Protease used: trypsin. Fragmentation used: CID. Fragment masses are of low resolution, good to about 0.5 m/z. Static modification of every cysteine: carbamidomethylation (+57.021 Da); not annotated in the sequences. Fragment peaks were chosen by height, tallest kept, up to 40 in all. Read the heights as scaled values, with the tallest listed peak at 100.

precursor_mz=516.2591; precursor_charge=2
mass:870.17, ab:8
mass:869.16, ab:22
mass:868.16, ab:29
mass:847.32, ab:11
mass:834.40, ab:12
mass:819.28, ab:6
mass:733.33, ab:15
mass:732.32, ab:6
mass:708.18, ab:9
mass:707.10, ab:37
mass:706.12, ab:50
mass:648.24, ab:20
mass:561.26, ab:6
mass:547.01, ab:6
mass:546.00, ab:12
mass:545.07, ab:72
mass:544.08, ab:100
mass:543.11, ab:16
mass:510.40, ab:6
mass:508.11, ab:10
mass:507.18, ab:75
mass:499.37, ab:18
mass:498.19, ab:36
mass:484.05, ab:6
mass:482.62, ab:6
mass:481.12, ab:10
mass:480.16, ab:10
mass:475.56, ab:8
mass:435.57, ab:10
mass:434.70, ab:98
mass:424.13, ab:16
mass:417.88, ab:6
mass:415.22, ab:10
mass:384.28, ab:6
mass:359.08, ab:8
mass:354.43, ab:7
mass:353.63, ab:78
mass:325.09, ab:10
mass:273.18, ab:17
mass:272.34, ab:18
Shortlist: {"LAAQSSDSPR": 0.99}
Chemical formula: C41H70N14O17
Theoretical neutral mass: 1030.5043 Da
Mass error: -0.7 ppm
Bonds covered: 4 of 9
Observed mass: 1030.504 Da
Ion assignments:
mass:870.17, ab:8, ann:n/a
mass:869.16, ab:22, ann:n/a
mass:868.16, ab:29, ann:n/a
mass:847.32, ab:11, ann:y8+
mass:834.40, ab:12, ann:n/a
mass:819.28, ab:6, ann:n/a
mass:733.33, ab:15, ann:n/a
mass:732.32, ab:6, ann:a8+
mass:708.18, ab:9, ann:n/a
mass:707.10, ab:37, ann:n/a
mass:706.12, ab:50, ann:n/a
mass:648.24, ab:20, ann:y6+
mass:561.26, ab:6, ann:y5+
mass:547.01, ab:6, ann:n/a
mass:546.00, ab:12, ann:n/a
mass:545.07, ab:72, ann:n/a
mass:544.08, ab:100, ann:n/a
mass:543.11, ab:16, ann:n/a
mass:510.40, ab:6, ann:n/a
mass:508.11, ab:10, ann:n/a
mass:507.18, ab:75, ann:precursor-H2O++
mass:499.37, ab:18, ann:n/a
mass:498.19, ab:36, ann:n/a
mass:484.05, ab:6, ann:n/a
mass:482.62, ab:6, ann:n/a
mass:481.12, ab:10, ann:n/a
mass:480.16, ab:10, ann:n/a
mass:475.56, ab:8, ann:n/a
mass:435.57, ab:10, ann:n/a
mass:434.70, ab:98, ann:n/a
mass:424.13, ab:16, ann:y8++
mass:417.88, ab:6, ann:n/a
mass:415.22, ab:10, ann:n/a
mass:384.28, ab:6, ann:b4+
mass:359.08, ab:8, ann:y3+
mass:354.43, ab:7, ann:n/a
mass:353.63, ab:78, ann:n/a
mass:325.09, ab:10, ann:n/a
mass:273.18, ab:17, ann:n/a
mass:272.34, ab:18, ann:y2+ or y5-H2O++